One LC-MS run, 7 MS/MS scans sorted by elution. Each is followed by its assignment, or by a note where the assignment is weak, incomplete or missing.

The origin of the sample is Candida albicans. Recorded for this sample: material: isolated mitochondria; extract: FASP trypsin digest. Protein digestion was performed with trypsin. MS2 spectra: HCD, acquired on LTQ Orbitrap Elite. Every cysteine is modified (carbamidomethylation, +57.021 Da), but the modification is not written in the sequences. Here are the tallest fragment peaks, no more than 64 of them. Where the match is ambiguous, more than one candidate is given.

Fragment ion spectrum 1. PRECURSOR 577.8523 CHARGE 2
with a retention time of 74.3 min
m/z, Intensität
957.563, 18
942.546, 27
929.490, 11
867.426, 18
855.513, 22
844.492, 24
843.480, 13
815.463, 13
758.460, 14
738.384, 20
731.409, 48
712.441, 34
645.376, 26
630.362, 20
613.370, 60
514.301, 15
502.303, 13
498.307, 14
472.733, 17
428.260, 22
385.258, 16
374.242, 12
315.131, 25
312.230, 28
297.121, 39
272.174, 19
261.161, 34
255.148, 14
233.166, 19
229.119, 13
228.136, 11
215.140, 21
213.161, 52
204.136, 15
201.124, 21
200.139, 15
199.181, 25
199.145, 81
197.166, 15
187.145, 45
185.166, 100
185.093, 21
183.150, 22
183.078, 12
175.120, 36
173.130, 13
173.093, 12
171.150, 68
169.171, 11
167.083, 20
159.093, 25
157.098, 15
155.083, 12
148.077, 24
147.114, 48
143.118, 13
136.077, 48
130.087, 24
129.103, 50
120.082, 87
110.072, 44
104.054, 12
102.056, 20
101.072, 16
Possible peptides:
1) VLSPIFHTLK (very strong)
Intensity explained: 31%
Backbone bonds with an ion: 6 of 9
Taxon: Candida albicans
Ions assigned: 110.072 (Imm-H) | 120.082 (Imm-F) | 129.103 (y1-H2O+) | 130.087 (y1-NH3+) | 147.114 (y1+) | 185.166 (a2+) | 213.161 (b2+) | 428.260 (y7++) | 498.307 (y4+) | 645.376 (y5+) | 758.460 (y6+) | 855.513 (y7+) | 942.546 (y8+)
Probable second peptide in the scan: VVLITGAGAGLGK [z=2] - 199.145 (b2+) | 204.136 (y2+) | 312.230 (b3+) | 374.242 (y4+) | 502.303 (y6+) | 630.362 (y8+) | 731.409 (y9+) | 844.492 (y10+)

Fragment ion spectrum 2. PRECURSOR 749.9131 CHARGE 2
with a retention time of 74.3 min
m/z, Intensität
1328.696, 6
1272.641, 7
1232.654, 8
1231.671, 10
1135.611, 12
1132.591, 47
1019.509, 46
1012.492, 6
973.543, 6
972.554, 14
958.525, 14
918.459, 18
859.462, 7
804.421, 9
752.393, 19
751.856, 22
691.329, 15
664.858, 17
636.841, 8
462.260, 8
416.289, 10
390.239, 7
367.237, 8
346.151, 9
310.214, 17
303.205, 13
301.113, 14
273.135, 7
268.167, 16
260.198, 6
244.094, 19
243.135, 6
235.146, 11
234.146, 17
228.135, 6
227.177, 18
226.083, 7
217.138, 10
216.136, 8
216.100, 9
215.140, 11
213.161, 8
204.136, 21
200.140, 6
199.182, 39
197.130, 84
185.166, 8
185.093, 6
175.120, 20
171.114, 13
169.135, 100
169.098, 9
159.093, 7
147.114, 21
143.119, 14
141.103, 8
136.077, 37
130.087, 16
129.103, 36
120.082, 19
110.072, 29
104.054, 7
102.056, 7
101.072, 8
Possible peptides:
1) VAPVITNINDEVSK (very strong)
Intensity explained: 33%
Backbone bonds with an ion: 10 of 13
Taxon: Candida albicans
Ions assigned: 102.056 (Imm-E) | 129.103 (y1-H2O+) | 130.087 (y1-NH3+) | 143.119 (a2+) | 147.114 (y1+) | 171.114 (b2+) | 216.136 (y2-H2O+) | 234.146 (y2+) | 268.167 (b3+) | 310.214 (int(PVI)) | 367.237 (b4+) | 462.260 (y4+) | 664.858 (y12++) | 691.329 (y6+) | 804.421 (y7+) | 918.459 (y8+) | 1019.509 (y9+) | 1132.591 (y10+) | 1231.671 (y11+) | 1328.696 (y12+)

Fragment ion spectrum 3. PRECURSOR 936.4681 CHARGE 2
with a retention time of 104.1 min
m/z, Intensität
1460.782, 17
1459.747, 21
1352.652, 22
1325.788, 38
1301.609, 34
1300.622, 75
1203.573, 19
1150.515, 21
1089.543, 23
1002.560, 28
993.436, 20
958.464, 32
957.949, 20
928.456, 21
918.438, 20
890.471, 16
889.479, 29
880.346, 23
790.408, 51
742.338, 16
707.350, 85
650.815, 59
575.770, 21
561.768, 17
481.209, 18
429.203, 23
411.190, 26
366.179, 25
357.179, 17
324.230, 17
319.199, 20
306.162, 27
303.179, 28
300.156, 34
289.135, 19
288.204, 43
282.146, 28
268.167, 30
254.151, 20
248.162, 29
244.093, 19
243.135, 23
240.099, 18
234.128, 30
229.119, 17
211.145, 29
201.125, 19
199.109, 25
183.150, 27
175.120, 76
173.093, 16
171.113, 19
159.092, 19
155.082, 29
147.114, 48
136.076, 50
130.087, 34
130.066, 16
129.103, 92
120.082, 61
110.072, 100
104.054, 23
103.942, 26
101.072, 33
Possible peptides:
1) KLEQYNWDFSELATK (weak)
Ions assigned: 101.072 (Imm-Q) | 120.082 (Imm-F) | 129.103 (y1-H2O+) | 130.087 (y1-NH3+) | 136.076 (Imm-Y) | 147.114 (y1+) | 159.092 (Imm-W) | 248.162 (y2+) | 319.199 (y3+) | 742.338 (y12-H2O++)

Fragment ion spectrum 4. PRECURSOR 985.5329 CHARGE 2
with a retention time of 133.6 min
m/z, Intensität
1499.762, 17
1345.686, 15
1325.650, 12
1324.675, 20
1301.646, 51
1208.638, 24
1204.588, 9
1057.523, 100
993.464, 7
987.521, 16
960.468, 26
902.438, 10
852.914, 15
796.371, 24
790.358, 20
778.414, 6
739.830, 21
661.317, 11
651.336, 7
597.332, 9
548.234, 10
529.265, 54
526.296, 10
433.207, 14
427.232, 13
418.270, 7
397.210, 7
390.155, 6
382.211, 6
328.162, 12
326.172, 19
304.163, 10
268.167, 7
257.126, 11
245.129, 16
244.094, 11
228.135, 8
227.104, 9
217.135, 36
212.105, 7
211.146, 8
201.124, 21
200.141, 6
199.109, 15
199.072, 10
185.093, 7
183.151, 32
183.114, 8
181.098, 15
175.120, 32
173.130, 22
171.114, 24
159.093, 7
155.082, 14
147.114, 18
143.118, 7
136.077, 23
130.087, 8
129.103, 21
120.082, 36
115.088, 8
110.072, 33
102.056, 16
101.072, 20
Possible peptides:
1) GAQAVVVHPDYLFAVLDR (strong)
Intensity explained: 21%
Backbone bonds with an ion: 7 of 17
Ions assigned: 101.072 (a2+) | 110.072 (Imm-H) | 120.082 (Imm-F) | 136.077 (Imm-Y) | 175.120 (y1+) | 257.126 (b3+) | 328.162 (b4+) | 427.232 (b5+) | 526.296 (b6+) | 1208.638 (y10+) | 1345.686 (y11+)

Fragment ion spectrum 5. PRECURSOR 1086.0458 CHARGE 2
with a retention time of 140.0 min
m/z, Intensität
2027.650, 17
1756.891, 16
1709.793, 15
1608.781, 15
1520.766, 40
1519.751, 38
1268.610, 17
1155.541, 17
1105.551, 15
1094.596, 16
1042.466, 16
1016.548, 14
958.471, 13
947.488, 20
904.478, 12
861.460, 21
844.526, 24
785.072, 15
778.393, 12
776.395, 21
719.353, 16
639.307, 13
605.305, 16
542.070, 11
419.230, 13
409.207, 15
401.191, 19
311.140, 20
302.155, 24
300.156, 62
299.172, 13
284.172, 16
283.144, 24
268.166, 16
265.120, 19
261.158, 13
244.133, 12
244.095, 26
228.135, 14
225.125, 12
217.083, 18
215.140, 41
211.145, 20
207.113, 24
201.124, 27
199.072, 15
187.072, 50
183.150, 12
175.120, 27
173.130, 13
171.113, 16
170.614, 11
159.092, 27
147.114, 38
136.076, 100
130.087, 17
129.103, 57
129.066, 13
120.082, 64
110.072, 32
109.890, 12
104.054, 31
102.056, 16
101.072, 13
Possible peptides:
1) SFDTPHDELLILANWTGNK (strong)
Intensity explained: 29%
Backbone bonds with an ion: 8 of 18
Taxon: Candida albicans
Ions assigned: 102.056 (Imm-E) | 110.072 (Imm-H) | 120.082 (Imm-F) | 129.103 (y1-H2O+) | 130.087 (y1-NH3+) | 147.114 (y1+) | 159.092 (Imm-W) | 207.113 (a2+) | 244.133 (y2-NH3+) | 261.158 (y2+) | 299.172 (int(LAN)) | 419.230 (y4+) | 605.305 (y5+) | 719.353 (y6+) | 1016.548 (y9+) | 1042.466 (b9+) | 1155.541 (b10+) | 1268.610 (b11+)

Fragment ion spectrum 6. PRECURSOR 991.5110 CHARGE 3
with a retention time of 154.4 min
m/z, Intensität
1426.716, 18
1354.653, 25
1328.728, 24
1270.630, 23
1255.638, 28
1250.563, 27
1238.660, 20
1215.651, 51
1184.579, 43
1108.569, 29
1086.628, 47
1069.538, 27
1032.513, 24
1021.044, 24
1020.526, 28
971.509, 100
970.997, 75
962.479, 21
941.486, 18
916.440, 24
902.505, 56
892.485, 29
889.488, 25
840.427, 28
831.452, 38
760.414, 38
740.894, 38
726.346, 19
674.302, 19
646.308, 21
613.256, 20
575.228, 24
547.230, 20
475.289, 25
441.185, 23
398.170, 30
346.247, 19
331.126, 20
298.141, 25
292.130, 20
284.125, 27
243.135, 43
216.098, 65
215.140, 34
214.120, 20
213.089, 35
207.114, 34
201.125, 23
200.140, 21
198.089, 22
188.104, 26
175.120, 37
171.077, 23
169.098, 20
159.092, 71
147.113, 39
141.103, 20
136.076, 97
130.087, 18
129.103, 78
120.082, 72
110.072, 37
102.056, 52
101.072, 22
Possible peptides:
1) AYGWNVLEVPDANTNIEAIAAAVDEAKK (strong)
Intensity explained: 46%
Backbone bonds with an ion: 12 of 27
Ions assigned: 102.056 (Imm-E) | 129.103 (y1-H2O+) | 130.087 (y1-NH3+) | 136.076 (Imm-Y) | 147.113 (y1+) | 159.092 (Imm-W) | 207.114 (a2+) | 214.120 (int(AAA)) | 284.125 (int(PDA)) | 292.130 (b3+) | 346.247 (y3+) | 398.170 (int(PDAN)) | 475.289 (y4+) | 575.228 (b5-NH3+) | 613.256 (int(PDANTN)) | 674.302 (b6-NH3+) | 760.414 (y7+) | 831.452 (y8+) | 902.505 (y9+) | 962.479 (y19-NH3++) | 970.997 (y19++) | 1020.526 (y20++) | 1032.513 (b9+) | 1086.628 (y11+) | 1215.651 (y12+) | 1328.728 (y13+)

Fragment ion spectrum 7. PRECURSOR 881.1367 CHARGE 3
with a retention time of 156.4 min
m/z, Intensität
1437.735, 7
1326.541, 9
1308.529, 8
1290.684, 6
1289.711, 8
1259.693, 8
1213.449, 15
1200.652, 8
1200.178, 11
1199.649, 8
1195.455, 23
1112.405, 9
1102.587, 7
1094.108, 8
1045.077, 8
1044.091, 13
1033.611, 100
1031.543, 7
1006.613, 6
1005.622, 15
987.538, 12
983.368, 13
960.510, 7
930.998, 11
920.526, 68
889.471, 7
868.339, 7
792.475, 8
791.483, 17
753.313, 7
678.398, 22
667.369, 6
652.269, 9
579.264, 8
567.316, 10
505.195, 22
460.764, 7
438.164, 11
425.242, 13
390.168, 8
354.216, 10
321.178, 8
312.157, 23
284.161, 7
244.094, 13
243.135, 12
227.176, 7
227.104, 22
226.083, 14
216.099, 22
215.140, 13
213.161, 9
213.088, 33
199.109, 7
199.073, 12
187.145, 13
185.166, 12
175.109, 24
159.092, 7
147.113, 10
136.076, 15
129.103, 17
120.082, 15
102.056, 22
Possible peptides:
1) ENPDVLIEISEIKDQLLLEESSK (strong)
Intensity explained: 20%
Backbone bonds with an ion: 8 of 22
Taxon: Candida albicans
Ions assigned: 102.056 (a1+) | 129.103 (y1-H2O+) | 147.113 (y1+) | 216.099 (a2+) | 226.083 (b2-H2O+) | 244.094 (b2+) | 321.178 (y3+) | 438.164 (b4-H2O+) | 579.264 (y5+) | 930.998 (y16++) | 987.538 (y17++) | 1044.091 (y18++) | 1199.649 (y21++) | 1289.711 (y11+)